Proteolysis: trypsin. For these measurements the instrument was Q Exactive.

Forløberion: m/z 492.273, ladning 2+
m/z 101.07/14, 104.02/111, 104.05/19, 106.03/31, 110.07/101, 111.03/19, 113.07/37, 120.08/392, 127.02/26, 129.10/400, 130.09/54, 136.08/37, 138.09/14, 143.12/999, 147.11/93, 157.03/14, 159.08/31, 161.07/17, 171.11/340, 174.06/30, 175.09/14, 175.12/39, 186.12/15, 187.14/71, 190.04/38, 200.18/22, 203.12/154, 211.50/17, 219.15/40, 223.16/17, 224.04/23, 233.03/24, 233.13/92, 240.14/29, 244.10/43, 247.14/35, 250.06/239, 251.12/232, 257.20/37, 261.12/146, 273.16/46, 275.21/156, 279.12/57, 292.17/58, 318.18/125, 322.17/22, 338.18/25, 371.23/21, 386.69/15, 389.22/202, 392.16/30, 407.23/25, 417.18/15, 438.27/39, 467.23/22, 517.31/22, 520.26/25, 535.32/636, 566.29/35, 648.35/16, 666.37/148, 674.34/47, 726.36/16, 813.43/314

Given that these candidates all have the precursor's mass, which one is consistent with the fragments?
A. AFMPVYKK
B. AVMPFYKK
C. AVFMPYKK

C.

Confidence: firm, 99%
Fragment assignments: 104.05 is M immonium | 120.08 is F immonium | 129.10 is y1-H2O | 130.09 is y1-NH3 | 136.08 is Y immonium | 143.12 is a2 | 147.11 is y1 | 171.11 is b2 | 219.15 is internal-VF-CO | 233.13 is internal-PY-CO | 247.14 is internal-VF | 251.12 is internal-FM-CO | 257.20 is y2-H2O | 261.12 is internal-PY | 275.21 is y2 | 279.12 is internal-FM | 292.17 is internal-YK | 318.18 is b3 | 389.22 is internal-PYK | 392.16 is internal-MPY | 438.27 is y3 | 517.31 is y4-H2O | 520.26 is internal-MPYK | 535.32 is y4 | 666.37 is y5 | 813.43 is y6